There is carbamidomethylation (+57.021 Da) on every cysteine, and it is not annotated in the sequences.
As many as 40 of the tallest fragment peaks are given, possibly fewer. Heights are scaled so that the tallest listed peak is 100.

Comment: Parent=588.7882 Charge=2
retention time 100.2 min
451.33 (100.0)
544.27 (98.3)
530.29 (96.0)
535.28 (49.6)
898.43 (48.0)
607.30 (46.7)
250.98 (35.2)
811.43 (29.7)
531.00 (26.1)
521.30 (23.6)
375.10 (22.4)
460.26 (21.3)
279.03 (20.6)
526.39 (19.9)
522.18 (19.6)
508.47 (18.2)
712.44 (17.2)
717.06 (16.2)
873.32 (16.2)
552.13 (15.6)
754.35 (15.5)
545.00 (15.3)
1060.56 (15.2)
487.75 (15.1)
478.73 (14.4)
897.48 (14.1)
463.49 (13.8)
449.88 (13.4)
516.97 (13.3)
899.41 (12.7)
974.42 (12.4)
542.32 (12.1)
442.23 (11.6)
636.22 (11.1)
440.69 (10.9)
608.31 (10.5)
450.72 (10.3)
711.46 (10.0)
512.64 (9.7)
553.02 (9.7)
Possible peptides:
#1 DYSGFFRTLA - 0.99
PTMs: none; Molecular formula: C55H77N13O16; Precursor mass error: +0.6 ppm; Share of listed intensity explained: 43%; Backbone bonds with an ion: 8 of 9; Protein's organism: Schizosaccharomyces pombe; Measured neutral mass: 1175.562 Da
Peak annotations: 250.98: a2; 279.03: b2; 442.23: y4-H2O; 449.88: y8++; 460.26: y4; 487.75: b8++; 544.27: b9++; 552.13: b5-H2O; 607.30: y5; 608.31: y5 13C; 754.35: y6; 811.43: y7; 873.32: b7; 898.43: y8; 899.41: y8 13C; 974.42: b8

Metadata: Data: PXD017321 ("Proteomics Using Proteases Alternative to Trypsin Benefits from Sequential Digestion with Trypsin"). Biological source: Schizosaccharomyces pombe OY26. The sample: strain: oy26; material: whole cell lysate; extract: in-gel digest with AspN. Peptides were produced with Asp-N as the protease. Acquired on LTQ Orbitrap Elite with CID. MS2 resolution: low (0.5 m/z tolerance).